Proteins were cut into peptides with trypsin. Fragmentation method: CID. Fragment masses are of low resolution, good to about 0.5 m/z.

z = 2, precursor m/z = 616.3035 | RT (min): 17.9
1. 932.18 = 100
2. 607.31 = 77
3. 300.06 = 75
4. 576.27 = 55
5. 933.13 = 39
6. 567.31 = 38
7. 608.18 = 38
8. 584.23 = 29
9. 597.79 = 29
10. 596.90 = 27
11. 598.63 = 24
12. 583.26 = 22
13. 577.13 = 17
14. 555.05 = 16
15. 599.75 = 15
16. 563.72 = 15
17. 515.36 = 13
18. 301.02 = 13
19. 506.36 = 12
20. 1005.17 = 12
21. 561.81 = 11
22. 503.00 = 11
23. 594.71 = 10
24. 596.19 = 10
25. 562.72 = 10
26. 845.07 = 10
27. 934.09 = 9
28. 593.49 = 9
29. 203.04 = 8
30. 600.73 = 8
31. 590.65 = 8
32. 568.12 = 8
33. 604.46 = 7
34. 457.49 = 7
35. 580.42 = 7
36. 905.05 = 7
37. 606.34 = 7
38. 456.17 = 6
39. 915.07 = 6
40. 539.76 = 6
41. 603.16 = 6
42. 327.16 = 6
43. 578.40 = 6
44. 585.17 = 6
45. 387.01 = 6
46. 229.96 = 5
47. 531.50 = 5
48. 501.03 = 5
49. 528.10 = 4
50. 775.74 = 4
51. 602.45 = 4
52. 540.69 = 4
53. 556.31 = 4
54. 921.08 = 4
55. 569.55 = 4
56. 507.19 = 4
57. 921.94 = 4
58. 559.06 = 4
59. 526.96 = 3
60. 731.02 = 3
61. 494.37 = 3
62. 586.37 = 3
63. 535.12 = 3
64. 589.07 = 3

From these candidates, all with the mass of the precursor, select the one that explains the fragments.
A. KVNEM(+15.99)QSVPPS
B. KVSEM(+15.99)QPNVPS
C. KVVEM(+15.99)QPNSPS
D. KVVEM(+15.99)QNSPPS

KVVEM(+15.99)QNSPPS, choice D.

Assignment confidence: 99%
Labelled peaks: 203.04: y2, 300.06: y3, 327.16: b3, 387.01: y4, 456.17: b4, 515.36: b9^2, 603.16: b5, 607.31: p-H2O^2, 932.18: b8, 933.13: b8 iso1